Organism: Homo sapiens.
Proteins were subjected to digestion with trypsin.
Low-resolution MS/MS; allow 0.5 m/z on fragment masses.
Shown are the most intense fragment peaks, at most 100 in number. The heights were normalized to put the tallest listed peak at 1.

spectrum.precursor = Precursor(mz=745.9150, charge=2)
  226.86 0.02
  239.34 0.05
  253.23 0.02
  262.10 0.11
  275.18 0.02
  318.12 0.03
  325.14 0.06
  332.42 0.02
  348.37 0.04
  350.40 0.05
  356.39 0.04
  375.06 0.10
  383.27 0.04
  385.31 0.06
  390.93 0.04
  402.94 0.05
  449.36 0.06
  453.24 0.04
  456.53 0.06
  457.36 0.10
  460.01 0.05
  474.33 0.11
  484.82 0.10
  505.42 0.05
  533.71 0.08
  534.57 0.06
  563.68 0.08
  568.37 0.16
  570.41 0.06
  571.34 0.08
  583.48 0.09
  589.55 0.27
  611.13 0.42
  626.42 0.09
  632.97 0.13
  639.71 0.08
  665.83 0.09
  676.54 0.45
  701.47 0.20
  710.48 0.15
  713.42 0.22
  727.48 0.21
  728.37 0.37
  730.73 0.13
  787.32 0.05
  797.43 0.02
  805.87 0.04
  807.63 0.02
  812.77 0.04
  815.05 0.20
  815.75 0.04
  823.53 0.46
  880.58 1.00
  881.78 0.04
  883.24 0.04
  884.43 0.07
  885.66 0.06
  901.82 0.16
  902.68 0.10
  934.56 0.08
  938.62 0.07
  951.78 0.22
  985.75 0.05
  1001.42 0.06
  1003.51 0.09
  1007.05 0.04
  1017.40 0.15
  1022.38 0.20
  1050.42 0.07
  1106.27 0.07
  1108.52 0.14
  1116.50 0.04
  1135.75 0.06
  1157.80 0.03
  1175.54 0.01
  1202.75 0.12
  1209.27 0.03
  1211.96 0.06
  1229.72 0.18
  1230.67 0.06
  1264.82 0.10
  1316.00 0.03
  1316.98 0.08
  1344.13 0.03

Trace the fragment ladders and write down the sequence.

Precursor record: m/z 745.9150 | charge 2+ | neutral mass 1489.815 Da.

y ladder as read from the C-terminus, with water plus a proton (19.018) as the base:
y2 262.10: +243.08 = possibly D + K/Q, or E + N, or G + W, or R + S
y3 375.06: +112.96 = L/I
y4 474.33: +99.27 = V
y5 589.55: +115.22 = D
y6 676.54: +86.99 = S
y7 823.53: +146.99 = F
y8 880.58: +57.05 = G
y10 1022.38: +141.80 = maybe A + A
y11 1135.75: +113.37 = L/I
y12 1264.82: +129.07 = E
What remains between the final y ion and the whole peptide (MH+)? 226.00 = possibly E + P, or L/I + L/I

b ions read from the N-terminal end; the starting point is a proton (1.007):
b? 356.39: +355.38 = a stretch of undetermined residues
b? 611.13: +254.74 = possibly R + V
b? 1017.40: +406.27 = a stretch of undetermined residues
b? 1116.50: +99.10 = V
b? 1229.72: +113.22 = L/I
b? 1316.98: +87.26 = S
Step from the final b ion to the whole peptide (MH+ - H2O): 155.83 = R

Sequence with mass gaps: <226.00>EL<141.80>GFSDVLSR. L = Leu or Ile.

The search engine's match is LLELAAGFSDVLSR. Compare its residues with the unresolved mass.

- LL: calculated 226.168, observed 226.00
- AA: calculated 142.074, observed 141.80
Whole peptide: calculated 1489.814 Da, measured 1489.815.

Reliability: confident
Peak annotations:
y8 880.58
y7 823.53
y6 676.54
b6 611.13
y5 589.55
y10 1022.38
b12 1229.72
y11(2+) 568.37
b10 1017.40
y12(2+) 632.97
y2 262.10
y4 474.33
y4-NH3 457.36
y12 1264.82
y3 375.06
a6 583.48
y9-NH3 934.56
b13 1316.98
y5-H2O 571.34
b9-H2O 884.43
y11 1135.75
b12 M+1 1230.67
y8 M+1 881.78
b11 1116.50
b3 356.39
b8-H2O 797.43